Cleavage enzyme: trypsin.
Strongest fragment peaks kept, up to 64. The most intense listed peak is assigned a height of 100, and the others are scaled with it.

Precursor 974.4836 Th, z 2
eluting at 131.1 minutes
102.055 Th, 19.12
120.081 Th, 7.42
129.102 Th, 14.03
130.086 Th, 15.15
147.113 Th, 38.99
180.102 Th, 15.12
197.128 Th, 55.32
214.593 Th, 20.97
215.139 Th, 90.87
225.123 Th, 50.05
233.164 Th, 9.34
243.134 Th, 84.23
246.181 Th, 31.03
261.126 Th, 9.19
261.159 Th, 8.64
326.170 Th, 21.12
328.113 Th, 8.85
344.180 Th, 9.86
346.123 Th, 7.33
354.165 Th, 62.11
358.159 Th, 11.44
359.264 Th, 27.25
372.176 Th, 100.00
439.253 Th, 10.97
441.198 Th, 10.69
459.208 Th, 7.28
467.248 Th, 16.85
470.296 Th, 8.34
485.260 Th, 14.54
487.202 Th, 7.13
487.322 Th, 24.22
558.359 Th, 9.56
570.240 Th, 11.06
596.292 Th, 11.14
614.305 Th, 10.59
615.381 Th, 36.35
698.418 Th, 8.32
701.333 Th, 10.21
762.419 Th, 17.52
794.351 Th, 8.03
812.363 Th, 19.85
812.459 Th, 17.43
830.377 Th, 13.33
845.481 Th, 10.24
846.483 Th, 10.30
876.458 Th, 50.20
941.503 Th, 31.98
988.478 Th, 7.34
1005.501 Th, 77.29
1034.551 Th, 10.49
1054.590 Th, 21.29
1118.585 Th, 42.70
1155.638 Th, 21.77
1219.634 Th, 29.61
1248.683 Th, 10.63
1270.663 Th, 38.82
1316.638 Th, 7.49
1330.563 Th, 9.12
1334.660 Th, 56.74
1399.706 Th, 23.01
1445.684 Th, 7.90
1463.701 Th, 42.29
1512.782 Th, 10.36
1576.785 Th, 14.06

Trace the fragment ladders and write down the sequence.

Precursor m/z = 974.4836, charge = 2+, neutral mass = 1946.953 Da.

y ions, from the C-terminus, starting at water plus a proton (19.018):
y1 147.113: +128.095 = K
y2 246.181: +99.068 = V
y3 359.264: +113.083 = L/I
y4 487.322: +128.058 = Q
y5 558.359: +71.037 = A
y6 615.381: +57.022 = G
y7 762.419: +147.038 = M(+15.99)
y8 876.458: +114.039 = N
y9 1005.501: +129.043 = E
y10 1118.585: +113.084 = L/I
y11 1219.634: +101.049 = T
y12 1334.660: +115.026 = D
y13 1463.701: +129.041 = E
y14 1576.785: +113.084 = L/I
From the last y ion to the intact peptide (MH+): 371.17 = a stretch of undetermined residues

b ladder, read from the N-terminal end, beginning with a proton (1.007):
b2 243.134: +242.127 = a gap, perhaps E + L/I, or K + N
b3 372.176: +129.042 = E
b4 485.260: +113.084 = L/I
b5 614.305: +129.045 = E
b7 830.377: +216.072 = a gap, perhaps D + T, or E + S

Combined: {242.127}ELEDTLENM(ox)GAQLVK. These steps give only the mass of each gap. I and L are not distinguished.

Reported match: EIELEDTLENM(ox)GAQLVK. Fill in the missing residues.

EI weighs 242.127, for the gap of 242.127.
Whole peptide: calculated 1946.951 Da, measured 1946.953.

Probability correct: 0.99
Identified fragments:
m/z 102.055: a1
m/z 129.102: y1-H2O
m/z 130.086: y1-NH3
m/z 147.113: y1
m/z 215.139: a2
m/z 225.123: b2-H2O
m/z 243.134: b2
m/z 246.181: y2
m/z 328.113: int. EDT-H2O
m/z 344.180: a3
m/z 346.123: int. EDT
m/z 354.165: b3-H2O
m/z 358.159: int. LED
m/z 359.264: y3
m/z 372.176: b3
m/z 459.208: int. LEDT
m/z 467.248: b4-H2O
m/z 470.296: y4-NH3
m/z 485.260: b4
m/z 487.202: int. ELED
m/z 487.322: y4
m/z 558.359: y5
m/z 596.292: b5-H2O
m/z 614.305: b5
m/z 615.381: y6
m/z 698.418: y7-CH4SO
m/z 762.419: y7
m/z 812.363: b7-H2O
m/z 812.459: y8-CH4SO
m/z 830.377: b7
m/z 876.458: y8
m/z 941.503: y9-CH4SO
m/z 988.478: y9-NH3
m/z 1005.501: y9
m/z 1054.590: y10-CH4SO
m/z 1118.585: y10
m/z 1155.638: y11-CH4SO
m/z 1219.634: y11
m/z 1270.663: y12-CH4SO
m/z 1316.638: y12-H2O
m/z 1334.660: y12
m/z 1399.706: y13-CH4SO
m/z 1445.684: y13-H2O
m/z 1463.701: y13
m/z 1512.782: y14-CH4SO
m/z 1576.785: y14